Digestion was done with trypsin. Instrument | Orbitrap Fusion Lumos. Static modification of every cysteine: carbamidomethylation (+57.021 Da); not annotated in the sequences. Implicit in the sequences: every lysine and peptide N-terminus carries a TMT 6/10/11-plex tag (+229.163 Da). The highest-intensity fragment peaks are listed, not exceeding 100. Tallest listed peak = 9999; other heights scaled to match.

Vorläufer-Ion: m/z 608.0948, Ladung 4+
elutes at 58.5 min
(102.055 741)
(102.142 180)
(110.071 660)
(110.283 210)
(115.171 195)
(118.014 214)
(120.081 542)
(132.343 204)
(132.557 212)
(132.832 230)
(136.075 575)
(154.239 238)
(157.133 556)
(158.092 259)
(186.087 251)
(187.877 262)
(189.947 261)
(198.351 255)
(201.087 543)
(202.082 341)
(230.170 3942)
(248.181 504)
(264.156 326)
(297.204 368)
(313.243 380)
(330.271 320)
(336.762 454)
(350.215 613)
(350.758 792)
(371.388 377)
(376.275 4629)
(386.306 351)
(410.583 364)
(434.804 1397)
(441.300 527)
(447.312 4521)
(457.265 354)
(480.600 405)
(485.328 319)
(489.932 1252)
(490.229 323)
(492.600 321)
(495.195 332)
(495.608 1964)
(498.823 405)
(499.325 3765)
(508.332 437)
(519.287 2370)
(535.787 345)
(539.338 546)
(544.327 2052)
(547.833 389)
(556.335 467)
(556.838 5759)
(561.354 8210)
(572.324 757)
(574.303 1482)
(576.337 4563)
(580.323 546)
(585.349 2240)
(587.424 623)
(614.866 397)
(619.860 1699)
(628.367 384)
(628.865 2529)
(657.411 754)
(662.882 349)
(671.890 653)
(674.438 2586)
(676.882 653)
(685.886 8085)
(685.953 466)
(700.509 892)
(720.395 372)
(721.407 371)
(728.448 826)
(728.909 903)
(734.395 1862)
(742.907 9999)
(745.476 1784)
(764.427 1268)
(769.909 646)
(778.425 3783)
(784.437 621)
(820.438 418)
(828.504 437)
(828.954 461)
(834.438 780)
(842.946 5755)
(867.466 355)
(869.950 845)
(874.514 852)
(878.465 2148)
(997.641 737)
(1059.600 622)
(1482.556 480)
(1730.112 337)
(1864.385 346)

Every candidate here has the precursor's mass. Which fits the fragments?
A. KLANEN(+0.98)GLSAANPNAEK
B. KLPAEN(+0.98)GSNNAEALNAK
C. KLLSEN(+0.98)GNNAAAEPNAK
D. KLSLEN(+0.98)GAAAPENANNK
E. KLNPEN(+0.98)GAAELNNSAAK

B; KLPAEN(+0.98)GSNNAEALNAK. How many b and y ions does each candidate match? 4 for A, 21 for B, 6 for C, 4 for D and 5 for E.

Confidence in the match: high
Peaks accounted for: 376.28 y1 | 447.31 y2 | 561.35 y3 | 674.44 y4 | 745.48 y5 | 874.51 y6 | 1059.60 y8 | 587.42 b1 | 700.51 b2 | 350.76 b2^2 | 434.80 b4^2 | 997.64 b5 | 499.33 b5^2 | 556.84 b6^2 | 585.35 b7^2 | 628.87 b8^2 | 685.89 b9^2 | 742.91 b10^2 | 778.43 b11^2 | 842.95 b12^2 | 878.47 b13^2 | 544.33 y3-17 | 657.41 y4-17 | 728.45 y5-17 | 547.83 b6-18^2 | 576.34 b7-18^2 | 619.86 b8-18^2 | 676.88 b9-18^2 | 734.40 b10-17^2 | 769.91 b11-17^2 | 834.44 b12-17^2 | 869.95 b13-17^2 | 158.09 internal NA-28 | 186.09 internal NA | 201.09 internal AE | 202.08 internal SN | 102.06 imm(E) | 230.17 intact tag